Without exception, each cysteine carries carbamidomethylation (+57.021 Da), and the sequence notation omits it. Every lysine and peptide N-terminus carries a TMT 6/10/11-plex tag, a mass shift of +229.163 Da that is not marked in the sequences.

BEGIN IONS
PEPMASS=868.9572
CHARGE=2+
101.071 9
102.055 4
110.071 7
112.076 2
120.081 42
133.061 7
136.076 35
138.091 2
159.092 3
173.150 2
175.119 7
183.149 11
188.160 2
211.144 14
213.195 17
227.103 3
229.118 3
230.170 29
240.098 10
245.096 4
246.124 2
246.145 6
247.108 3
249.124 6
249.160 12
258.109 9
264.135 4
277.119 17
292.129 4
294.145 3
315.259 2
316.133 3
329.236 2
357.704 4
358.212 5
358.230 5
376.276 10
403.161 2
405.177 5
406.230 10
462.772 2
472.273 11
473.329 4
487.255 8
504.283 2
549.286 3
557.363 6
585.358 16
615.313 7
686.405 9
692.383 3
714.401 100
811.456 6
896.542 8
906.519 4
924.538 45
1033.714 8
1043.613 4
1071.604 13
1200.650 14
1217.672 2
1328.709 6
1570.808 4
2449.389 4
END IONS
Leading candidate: QNLEPLFEQYIN - almost certain, 99%
Modified residues: only the fixed ones
Chemical formula: C77[13C]4H122N17[15N]O24
Calculated monoisotopic mass: 1735.8984 Da
Precursor error: +0.8 ppm
Cleavages seen: 11 of 11
Peaks accounted for: [(133.061, "y1"), (246.145, "y2"), (358.230, "b1"), (472.273, "b2"), (585.358, "b3"), (714.401, "b4"), (811.456, "b5"), (924.538, "b6"), (1071.604, "b7"), (1200.650, "b8"), (1328.709, "b9"), (229.118, "y2-NH3"), (906.519, "b6-H2O"), (557.363, "a3"), (686.405, "a4"), (896.542, "a6"), (1043.613, "a7"), (183.149, "int(PL-CO)"), (211.144, "int(PL)"), (227.103, "int(EP)"), (240.098, "int(EQ-H2O)"), (249.124, "int(FE-CO)"), (258.109, "int(EQ)"), (264.135, "int(QY-CO)"), (277.119, "int(FE)"), (292.129, "int(QY)"), (358.212, "int(PLF)"), (405.177, "int(FEQ)"), (487.255, "int(EPLF)"), (615.313, "int(PLFEQ)"), (101.071, "immonium Q"), (102.055, "immonium E"), (120.081, "immonium F"), (136.076, "immonium Y"), (230.170, "tag ion")]

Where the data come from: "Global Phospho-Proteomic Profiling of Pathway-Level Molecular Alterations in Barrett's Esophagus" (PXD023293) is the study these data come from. Species: Homo sapiens. Conditions of this sample: material: esophageal biopsy; multiplexed: Barrett's esophagus, paired adjacent normal and non-Barrett's control biopsies. Proteins were cut into peptides with trypsin. Spectra from Q Exactive HF-X. Fragment m/z values are singly charged equivalents where a charge could be assigned, and as recorded otherwise.